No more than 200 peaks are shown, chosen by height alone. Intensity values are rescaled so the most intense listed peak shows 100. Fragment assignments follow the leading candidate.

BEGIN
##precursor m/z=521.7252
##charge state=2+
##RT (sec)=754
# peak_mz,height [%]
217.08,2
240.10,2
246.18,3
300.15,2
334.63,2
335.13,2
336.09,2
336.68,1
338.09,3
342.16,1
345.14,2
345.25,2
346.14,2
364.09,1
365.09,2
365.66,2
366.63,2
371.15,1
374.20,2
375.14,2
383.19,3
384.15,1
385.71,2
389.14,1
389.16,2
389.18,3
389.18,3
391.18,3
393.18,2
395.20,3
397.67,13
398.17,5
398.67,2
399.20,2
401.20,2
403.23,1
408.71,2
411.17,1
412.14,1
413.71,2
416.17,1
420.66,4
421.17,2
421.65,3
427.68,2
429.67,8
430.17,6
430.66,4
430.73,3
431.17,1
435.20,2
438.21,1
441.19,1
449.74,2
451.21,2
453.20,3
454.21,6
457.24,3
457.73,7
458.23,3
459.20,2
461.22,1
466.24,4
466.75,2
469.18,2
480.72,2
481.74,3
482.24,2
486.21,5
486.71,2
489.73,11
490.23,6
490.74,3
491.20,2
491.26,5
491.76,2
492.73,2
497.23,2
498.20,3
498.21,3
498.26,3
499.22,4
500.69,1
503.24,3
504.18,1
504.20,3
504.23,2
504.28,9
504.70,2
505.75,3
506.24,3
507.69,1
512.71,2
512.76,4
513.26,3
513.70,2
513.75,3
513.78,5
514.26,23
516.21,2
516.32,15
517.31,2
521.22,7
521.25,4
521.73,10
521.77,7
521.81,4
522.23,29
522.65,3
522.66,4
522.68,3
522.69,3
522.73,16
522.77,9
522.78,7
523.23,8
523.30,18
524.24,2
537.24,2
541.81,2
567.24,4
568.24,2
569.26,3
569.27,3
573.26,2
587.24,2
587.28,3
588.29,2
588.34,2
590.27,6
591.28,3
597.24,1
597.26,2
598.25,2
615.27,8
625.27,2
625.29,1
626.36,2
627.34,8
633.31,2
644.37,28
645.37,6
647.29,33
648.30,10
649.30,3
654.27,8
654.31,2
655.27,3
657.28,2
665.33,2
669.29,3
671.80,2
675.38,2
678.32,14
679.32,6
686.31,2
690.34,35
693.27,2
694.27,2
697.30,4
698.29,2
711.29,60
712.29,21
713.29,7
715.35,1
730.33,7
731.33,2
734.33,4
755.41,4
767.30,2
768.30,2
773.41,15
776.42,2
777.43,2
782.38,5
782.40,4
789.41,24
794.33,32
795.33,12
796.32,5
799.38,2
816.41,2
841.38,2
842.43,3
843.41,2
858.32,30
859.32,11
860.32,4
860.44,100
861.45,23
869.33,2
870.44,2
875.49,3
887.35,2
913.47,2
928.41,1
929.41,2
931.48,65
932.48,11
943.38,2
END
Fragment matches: 389.18 (b4) | 397.67 (y7-CH4SO^2+) | 398.17 (y7-CH4SO^2+ M+1) | 398.67 (y7-CH4SO^2+ M+2) | 420.66 (y7-H2O^2+) | 429.67 (y7^2+) | 430.17 (y7^2+ M+1) | 430.66 (y7^2+ M+2) | 431.17 (y7^2+ M+3) | 453.20 (y3) | 454.21 (y8-CH4SO^2+) | 486.21 (y8^2+) | 486.71 (y8^2+ M+1) | 489.73 (precursor-CH4SO^2+) | 490.23 (precursor-CH4SO^2+ M+1) | 503.24 (y4-CH4SO) | 521.73 (precursor^2+) | 567.24 (y4) | 568.24 (y4 M+1) | 590.27 (y5-CH4SO) | 591.28 (y5-CH4SO M+1) | 647.29 (y6-CH4SO) | 648.30 (y6-CH4SO M+1) | 649.30 (y6-CH4SO M+2) | 654.27 (y5) | 655.27 (y5 M+1) | 693.27 (y6-H2O) | 711.29 (y6) | 712.29 (y6 M+1) | 713.29 (y6 M+2) | 794.33 (y7-CH4SO) | 795.33 (y7-CH4SO M+1) | 858.32 (y7) | 859.32 (y7 M+1) | 860.32 (y7 M+2)
Suggested sequence: ALM(ox)GSNM(ox)MR
Match probability: 0.50
Alternatives: ALM(ox)GSNMM(ox)R (prob. 0.45)
Localization is not certain.
Precursor neutral mass: 1041.436 Da

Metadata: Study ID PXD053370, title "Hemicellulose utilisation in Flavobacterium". The material is from Flavobacterium sp. F52. Digest: trypsin. Acquisition instrument: Orbitrap Fusion.